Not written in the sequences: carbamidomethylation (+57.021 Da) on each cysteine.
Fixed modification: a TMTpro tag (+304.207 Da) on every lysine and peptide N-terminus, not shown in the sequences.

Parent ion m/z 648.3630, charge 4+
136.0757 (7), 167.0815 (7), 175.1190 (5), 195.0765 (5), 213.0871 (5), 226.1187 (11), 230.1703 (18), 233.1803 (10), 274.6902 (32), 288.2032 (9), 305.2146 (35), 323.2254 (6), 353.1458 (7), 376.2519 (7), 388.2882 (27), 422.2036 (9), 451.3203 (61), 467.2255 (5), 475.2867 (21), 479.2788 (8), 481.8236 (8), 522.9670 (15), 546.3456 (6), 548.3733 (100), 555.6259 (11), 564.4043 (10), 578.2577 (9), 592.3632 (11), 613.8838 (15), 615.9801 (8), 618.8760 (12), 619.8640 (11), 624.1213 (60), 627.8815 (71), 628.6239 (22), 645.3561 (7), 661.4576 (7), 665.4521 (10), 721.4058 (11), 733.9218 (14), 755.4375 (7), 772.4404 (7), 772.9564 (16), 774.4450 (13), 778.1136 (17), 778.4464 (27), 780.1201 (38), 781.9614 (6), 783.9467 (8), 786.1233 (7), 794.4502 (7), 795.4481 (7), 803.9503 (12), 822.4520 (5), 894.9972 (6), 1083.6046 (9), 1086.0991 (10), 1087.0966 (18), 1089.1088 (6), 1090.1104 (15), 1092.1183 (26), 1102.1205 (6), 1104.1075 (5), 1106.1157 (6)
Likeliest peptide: SSIETKPDAS(ph)PQLPK (prob. 0.99)
Theoretical neutral mass: 2589.4237 Da
Precursor mass error: -0.3 ppm
Explained intensity: 38%
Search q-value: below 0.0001
Protein: Protein Aster-B (GRAMD1B, Q3KR37)
Species: Homo sapiens
Peak identities: 451.32 is y1; 548.37 is y2; 274.69 is y2 2+; 661.46 is y3; 479.28 is b2; 592.36 is b3; 721.41 is b4; 822.45 is b5; 627.88 is b6 2+; 733.92 is b8 2+; 618.88 is b6-H2O 2+; 803.95 is b10-H3PO4 2+; 305.21 is cleaved tag

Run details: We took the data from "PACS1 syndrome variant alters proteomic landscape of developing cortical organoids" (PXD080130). Biological source: Homo sapiens. The sample: material: cortical organoids. Proteolytic enzyme: trypsin. Note that the data were acquired on Orbitrap Fusion Lumos with HCD fragmentation.